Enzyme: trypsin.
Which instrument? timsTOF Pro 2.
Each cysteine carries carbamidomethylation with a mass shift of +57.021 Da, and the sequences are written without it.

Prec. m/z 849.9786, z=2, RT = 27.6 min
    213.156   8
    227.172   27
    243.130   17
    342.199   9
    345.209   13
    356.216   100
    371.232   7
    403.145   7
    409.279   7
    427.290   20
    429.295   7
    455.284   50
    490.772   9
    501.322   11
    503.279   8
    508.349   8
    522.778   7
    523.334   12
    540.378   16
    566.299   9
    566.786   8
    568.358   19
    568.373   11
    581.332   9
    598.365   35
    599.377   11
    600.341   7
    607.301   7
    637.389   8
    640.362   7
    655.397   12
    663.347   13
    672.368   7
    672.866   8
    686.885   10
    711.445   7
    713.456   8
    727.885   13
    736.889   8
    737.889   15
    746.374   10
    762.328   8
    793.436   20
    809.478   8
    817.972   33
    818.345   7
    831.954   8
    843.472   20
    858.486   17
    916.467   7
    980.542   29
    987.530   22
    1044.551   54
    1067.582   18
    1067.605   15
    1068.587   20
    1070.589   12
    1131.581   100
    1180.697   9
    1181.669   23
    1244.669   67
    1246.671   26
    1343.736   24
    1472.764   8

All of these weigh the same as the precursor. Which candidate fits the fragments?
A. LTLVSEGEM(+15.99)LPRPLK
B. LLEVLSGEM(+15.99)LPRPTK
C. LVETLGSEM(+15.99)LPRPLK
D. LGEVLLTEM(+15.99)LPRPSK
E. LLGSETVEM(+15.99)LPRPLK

B. The number of matched b and y ions is 2 for A, 21 for B, 3 for C, 1 for D and 6 for E.

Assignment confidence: 99%
Assignments: 227.172 -> b2; 342.199 -> int LEV; 345.209 -> y3; 356.216 -> b3; 427.290 -> a4; 455.284 -> b4; 501.322 -> y4; 522.778 -> y9++; 540.378 -> a5; 566.299 -> y10++; 568.373 -> b5; 581.332 -> y5-NH3; 598.365 -> y5; 637.389 -> b6-H2O; 655.397 -> b6; 672.368 -> y12++; 672.866 -> y12++ iso1; 711.445 -> y6; 727.885 -> y13-H2O++; 736.889 -> y13++; 793.436 -> y14++; 817.972 -> parent-CH4SO++; 858.486 -> y7; 987.530 -> y8; 1044.551 -> y9; 1067.582 -> y10-CH4SO; 1068.587 -> y10-CH4SO iso1; 1131.581 -> y10; 1244.669 -> y11; 1343.736 -> y12; 1472.764 -> y13